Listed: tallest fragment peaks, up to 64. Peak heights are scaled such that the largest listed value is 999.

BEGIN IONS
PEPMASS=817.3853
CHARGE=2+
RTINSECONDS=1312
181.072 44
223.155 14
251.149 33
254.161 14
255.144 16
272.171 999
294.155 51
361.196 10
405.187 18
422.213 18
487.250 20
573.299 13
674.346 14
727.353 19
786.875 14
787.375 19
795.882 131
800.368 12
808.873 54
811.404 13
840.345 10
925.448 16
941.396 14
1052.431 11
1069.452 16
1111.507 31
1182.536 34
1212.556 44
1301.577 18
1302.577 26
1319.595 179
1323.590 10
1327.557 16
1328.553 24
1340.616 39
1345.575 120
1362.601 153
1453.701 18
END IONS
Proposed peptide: [Carbamyl]-HLQTGENHTSVDPR
Chance of being right: 99%
Modifications: carbamylation on the N-terminus
Precursor mass error: -2.7 ppm
Intensity explained: 74%
Bond coverage: 9 of 13
Source protein: Pre-mRNA-processing factor 6 (PRPF6, O94906)
Taxon: Homo sapiens
Observed mass: 1632.756 Da
Peak assignments: [(181.072, "b1"), (254.161, "y2-H2O"), (255.144, "y2-NH3"), (272.171, "y2"), (294.155, "b2"), (405.187, "b3-NH3"), (422.213, "b3"), (573.299, "y5"), (674.346, "y6"), (727.353, "y13(2+)"), (808.873, "parent-NH3(2+)"), (811.404, "y7"), (925.448, "y8"), (1111.507, "y10"), (1212.556, "y11"), (1323.590, "y12-NH3"), (1340.616, "y12"), (1345.575, "b12-NH3"), (1362.601, "b12"), (1453.701, "y13")]

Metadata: Species of origin: Homo sapiens. The sample: strain: BT-474; material: cultured breast cancer cells; extract: full proteome, hydrophilic strong anion exchange fractionation; fraction: 8. Enzyme: trypsin. Fragmentation type: HCD.